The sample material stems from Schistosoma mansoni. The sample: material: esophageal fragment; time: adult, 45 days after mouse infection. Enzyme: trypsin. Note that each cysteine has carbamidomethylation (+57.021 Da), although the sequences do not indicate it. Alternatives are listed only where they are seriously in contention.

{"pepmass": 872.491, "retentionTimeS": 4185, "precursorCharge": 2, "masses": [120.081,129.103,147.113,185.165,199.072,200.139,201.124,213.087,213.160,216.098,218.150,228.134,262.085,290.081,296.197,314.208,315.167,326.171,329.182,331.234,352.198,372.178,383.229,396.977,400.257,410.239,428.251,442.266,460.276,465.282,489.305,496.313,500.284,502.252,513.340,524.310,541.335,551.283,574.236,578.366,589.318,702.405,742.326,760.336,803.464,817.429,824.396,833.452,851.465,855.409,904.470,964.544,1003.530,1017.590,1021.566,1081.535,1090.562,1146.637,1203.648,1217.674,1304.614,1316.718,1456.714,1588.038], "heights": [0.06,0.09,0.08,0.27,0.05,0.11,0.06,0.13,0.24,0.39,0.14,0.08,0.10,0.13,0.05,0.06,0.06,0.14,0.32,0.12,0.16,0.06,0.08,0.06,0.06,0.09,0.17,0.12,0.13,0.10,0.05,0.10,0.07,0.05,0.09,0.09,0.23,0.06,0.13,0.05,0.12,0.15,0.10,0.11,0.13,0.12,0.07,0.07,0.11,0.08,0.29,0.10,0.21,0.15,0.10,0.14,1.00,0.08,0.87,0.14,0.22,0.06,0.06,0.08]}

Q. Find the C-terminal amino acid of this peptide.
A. K (lysine).

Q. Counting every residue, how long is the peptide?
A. Its length is 16 residues.

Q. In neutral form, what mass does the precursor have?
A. Neutral mass = 2 × (m/z − 1.00728) = 1742.967 Da.

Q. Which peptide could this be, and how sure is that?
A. LVTNIISVSDIEEIAK
Assignment confidence: 0.99

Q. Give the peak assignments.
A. 147.11 -> y1, 218.15 -> y2, 331.23 -> y3, 460.28 -> y4, 589.32 -> y5, 702.41 -> y6, 817.43 -> y7, 904.47 -> y8, 1003.53 -> y9, 1090.56 -> y10, 1203.65 -> y11, 213.16 -> b2, 314.21 -> b3, 428.25 -> b4, 541.34 -> b5, 129.10 -> y1-H2O, 200.14 -> y2-H2O, 201.12 -> y2-NH3, 442.27 -> y4-H2O, 296.20 -> b3-H2O, 410.24 -> b4-H2O, 524.31 -> b5-NH3, 185.17 -> a2, 400.26 -> a4, 513.34 -> a5, 216.10 -> internal-TN, 228.13 -> internal-NI, 315.17 -> internal-VTN, 329.18 -> internal-TNI, 372.18 -> internal-IEE
Probable second peptide in the scan: TLHIIDTGIGM(ox)TEAELTSNLGTIAK/3 at m/z 872.47, with 352.20 -> b3, 465.28 -> b4, 489.31 -> y5, 578.37 -> b5, 803.46 -> y8, 851.47 -> b8, 964.54 -> b9, 1017.59 -> y10, 1021.57 -> b10, 1146.64 -> y11, 1217.67 -> y12